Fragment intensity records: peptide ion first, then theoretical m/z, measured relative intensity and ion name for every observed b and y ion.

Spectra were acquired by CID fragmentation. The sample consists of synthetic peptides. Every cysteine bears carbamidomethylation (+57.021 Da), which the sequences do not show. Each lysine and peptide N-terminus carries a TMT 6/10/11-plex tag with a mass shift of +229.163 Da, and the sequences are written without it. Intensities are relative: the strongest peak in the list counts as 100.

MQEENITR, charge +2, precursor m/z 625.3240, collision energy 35
```
175.119 2 = y1+
276.167 7 = y2+
361.211 48 = b1+
389.251 10 = y3+
445.222 2 = y7++
489.269 34 = b2+
503.294 89 = y4+
618.312 81 = b3+
632.336 28 = y5+
747.354 100 = b4+
761.379 24 = y6+
861.397 96 = b5+
889.437 56 = y7+
974.481 95 = b6+
1075.529 75 = b7+
```

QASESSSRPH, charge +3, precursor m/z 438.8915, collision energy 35
```
156.077 10 = y1+
248.635 10 = y4++
253.130 17 = y2+
292.151 33 = y5++
335.667 95 = y6++
358.229 21 = b1+
400.188 14 = y7++
409.231 16 = y3+
429.266 84 = b2+
496.263 86 = y4+
516.298 48 = b3+
531.773 67 = b8++
580.299 22 = b9++
583.295 84 = y5+
645.341 100 = b4+
670.327 83 = y6+
732.373 13 = b5+
799.369 11 = y7+
```

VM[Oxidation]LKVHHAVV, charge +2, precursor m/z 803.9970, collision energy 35
```
329.239 5 = b1+
425.251 6 = y4+
476.274 2 = b2+
509.822 2 = y7++
523.346 1 = b5++
562.310 6 = y5+
566.364 2 = y8++
589.358 2 = b3+
591.875 14 = b6++
639.881 2 = y9++
660.405 30 = b7++
661.378 21 = y6+
695.923 75 = b8++
745.458 100 = b9++
946.616 5 = b4+
1018.636 3 = y7+
1045.684 8 = b5+
1131.720 3 = y8+
1182.743 12 = b6+
1278.755 3 = y9+
```

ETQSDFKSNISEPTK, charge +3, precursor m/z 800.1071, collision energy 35
```
359.213 10 = b1+
376.276 15 = y1+
460.260 5 = b2+
477.323 3 = y2+
574.376 79 = y3+
588.319 8 = b3+
647.856 21 = b7++
675.351 5 = b4+
691.372 6 = b8++
703.419 9 = y4+
731.438 9 = y9++
748.393 68 = b9++
790.378 100 = b5+
804.972 14 = y10++
848.451 24 = b11++
862.485 6 = y11++
903.535 20 = y6+
906.001 7 = y12++
912.973 75 = b12++
937.446 3 = b6+
961.499 12 = b13++
970.030 13 = y13++
1012.023 9 = b14++
1017.578 7 = y7+
1020.554 24 = y14++
1104.610 11 = y8+
1381.736 1 = b8+
1608.936 2 = y10+
1824.938 2 = b12+
```

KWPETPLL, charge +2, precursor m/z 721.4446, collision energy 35
```
245.186 2 = y2+
342.239 16 = y3+
443.286 12 = y4+
500.305 56 = b4++
550.829 75 = b5++
587.428 25 = b1+
599.355 35 = b6++
655.897 100 = b7++
669.382 10 = y6+
773.507 30 = b2+
855.461 16 = y7+
999.603 18 = b4+
1100.651 43 = b5+
```

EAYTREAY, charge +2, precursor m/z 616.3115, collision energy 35
```
182.081 5 = y1+
253.118 7 = y2+
359.213 3 = b1+
425.735 15 = b5++
430.250 2 = b2+
490.256 100 = b6++
525.775 77 = b7++
593.313 8 = b3+
694.361 2 = b4+
802.373 1 = y6+
850.462 4 = b5+
873.410 3 = y7+
979.505 16 = b6+
1050.542 10 = b7+
```

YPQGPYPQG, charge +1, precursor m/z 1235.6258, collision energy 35
```
393.234 6 = b1+
464.214 2 = y4+
561.267 3 = y5+
618.345 28 = b3+
675.366 11 = b4+
746.347 1 = y7+
772.419 2 = b5+
843.400 100 = y8+
935.482 48 = b6+
1032.535 1 = b7+
1160.594 19 = b8+
```

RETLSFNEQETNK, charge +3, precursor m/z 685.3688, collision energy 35
```
258.161 5 = b2++
308.684 2 = b3++
365.226 2 = b4++
376.276 22 = y1+
386.271 3 = b1+
408.742 4 = b5++
424.737 2 = y5++
482.277 3 = b6++
489.259 2 = y6++
490.319 41 = y2+
515.314 4 = b2+
539.298 50 = b7++
546.280 1 = y7++
591.366 83 = y3+
603.819 85 = b8++
616.362 2 = b3+
619.814 6 = y8++
663.330 2 = y9++
667.849 91 = b9++
720.409 52 = y4+
729.446 4 = b4+
732.370 100 = b10++
782.894 27 = b11++
816.478 6 = b5+
839.915 29 = b12++
848.468 29 = y5+
963.546 9 = b6+
977.510 8 = y6+
1077.589 8 = b7+
1091.553 4 = y7+
1206.632 10 = b8+
1325.653 1 = y9+
1334.690 2 = b9+
1463.733 1 = b10+
1539.785 1 = y11+
```

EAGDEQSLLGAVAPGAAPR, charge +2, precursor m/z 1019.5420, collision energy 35
```
343.209 3 = y3+
359.213 15 = b1+
414.246 2 = y4+
430.250 11 = b2+
471.267 3 = y5+
487.271 8 = b3+
568.320 63 = y6+
602.298 100 = b4+
639.357 49 = y7+
731.341 29 = b5+
738.426 23 = y8+
809.463 19 = y9+
859.399 28 = b6+
866.484 80 = y10+
946.432 25 = b7+
979.568 50 = y11+
1059.516 41 = b8+
1092.652 23 = y12+
1172.600 53 = b9+
1179.684 37 = y13+
1229.621 24 = b10+
1300.658 39 = b11+
1307.743 29 = y14+
1399.727 53 = b12+
1436.786 88 = y15+
1470.764 53 = b13+
1551.812 7 = y16+
1608.834 17 = y17+
1624.838 1 = b15+
1679.871 26 = y18+
1695.875 4 = b16+
1766.912 5 = b17+
1863.965 4 = b18+
```

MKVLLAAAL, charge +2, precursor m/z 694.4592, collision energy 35
```
465.814 12 = b4++
522.356 27 = b5++
557.875 36 = b6++
593.393 98 = b7++
628.912 100 = b8++
817.537 1 = b3+
930.621 2 = b4+
1027.708 1 = y8+
1043.705 2 = b5+
1114.742 2 = b6+
```